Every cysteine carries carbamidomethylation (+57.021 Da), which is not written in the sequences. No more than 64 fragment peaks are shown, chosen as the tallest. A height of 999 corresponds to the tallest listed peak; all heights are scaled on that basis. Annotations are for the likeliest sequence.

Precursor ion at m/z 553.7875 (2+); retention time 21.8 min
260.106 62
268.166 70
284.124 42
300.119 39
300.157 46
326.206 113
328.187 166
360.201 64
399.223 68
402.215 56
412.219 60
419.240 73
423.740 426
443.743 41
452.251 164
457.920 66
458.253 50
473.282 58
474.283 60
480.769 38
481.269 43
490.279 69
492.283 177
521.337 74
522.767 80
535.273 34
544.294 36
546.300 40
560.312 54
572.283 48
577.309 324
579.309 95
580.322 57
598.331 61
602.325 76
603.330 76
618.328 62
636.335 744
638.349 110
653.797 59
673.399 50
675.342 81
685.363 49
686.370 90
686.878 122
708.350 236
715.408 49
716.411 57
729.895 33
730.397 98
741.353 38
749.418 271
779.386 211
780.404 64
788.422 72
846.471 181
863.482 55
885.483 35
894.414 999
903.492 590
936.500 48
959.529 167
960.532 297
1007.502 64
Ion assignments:
* 419.240 = y3 +PFR
* 490.279 = y4 +A
* 577.309 = y5 +S
* 708.350 = y6 +M
* 779.386 = y7 +A
* 894.414 = y8 +D
* 1007.502 = y9 +I
* 328.187 = b3 +VID
* 399.223 = b4 +A
* 402.215 = y3-NH3
* 300.157 = IDA internal
Potential peptides:
- VIDAMSAPFR: 99%
Theoretical neutral mass: 1105.5590 Da | Precursor error: +1.3 ppm | Share of listed intensity explained: 29% | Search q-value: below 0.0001 | Protein's organism: Myxococcus xanthus | Observed mass: 1105.560 Da | Order not shown by the fragments: P8-R10
Probable co-eluting peptide: TPSPDAKPFIEIGQR (3+, m/z 552.63): y3 360.201, y4 473.282, y5 602.325, y6 715.408, y8 959.529

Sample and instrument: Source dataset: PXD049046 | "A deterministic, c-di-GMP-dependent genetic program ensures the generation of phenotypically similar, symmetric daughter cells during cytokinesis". The origin of the sample is Myxococcus xanthus. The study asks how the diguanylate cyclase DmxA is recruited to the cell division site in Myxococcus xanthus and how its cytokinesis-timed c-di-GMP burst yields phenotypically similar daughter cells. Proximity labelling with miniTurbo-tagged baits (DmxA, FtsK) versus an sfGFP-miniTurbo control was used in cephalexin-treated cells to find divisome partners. Proteins were proteolysed with trypsin. Instrument and fragmentation method: Orbitrap Exploris 480, HCD.